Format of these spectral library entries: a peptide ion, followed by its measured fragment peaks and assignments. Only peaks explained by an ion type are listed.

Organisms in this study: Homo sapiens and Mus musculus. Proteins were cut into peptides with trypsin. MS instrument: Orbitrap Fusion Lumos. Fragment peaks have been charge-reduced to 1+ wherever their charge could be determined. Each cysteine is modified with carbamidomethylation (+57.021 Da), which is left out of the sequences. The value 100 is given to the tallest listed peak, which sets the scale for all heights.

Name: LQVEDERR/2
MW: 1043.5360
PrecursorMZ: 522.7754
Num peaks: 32
102.0550 1 immonium E
158.0926 1 y1-NH3
175.1192 13 y1
225.1237 5 b2-NH3
242.1503 17 b2
288.1492 2 y4^2+
313.2121 1 y2-H2O
314.1968 1 y2-NH3
331.2209 5 y2
341.2195 3 b3
352.6694 1 y5^2+
402.2051 4 y6^2+
443.2360 3 y3-NH3
457.2304 5 y7-H2O^2+
457.7209 5 y7-NH3^2+
460.2638 4 y3
470.2581 1 b4
513.7700 2 precursor-H2O^2+
514.2605 3 precursor-NH3^2+
558.2651 2 y4-NH3
575.2884 2 y4
585.2871 1 b5
686.3217 3 y5-H2O
687.3077 5 y5-NH3
704.3342 2 y5
785.3868 4 y6-H2O
786.3731 11 y6-NH3
803.4000 4 y6
870.4287 4 b7
914.4319 2 y7-NH3
931.4606 7 y7
1044.5441 100 precursor
Probability correct: 0.99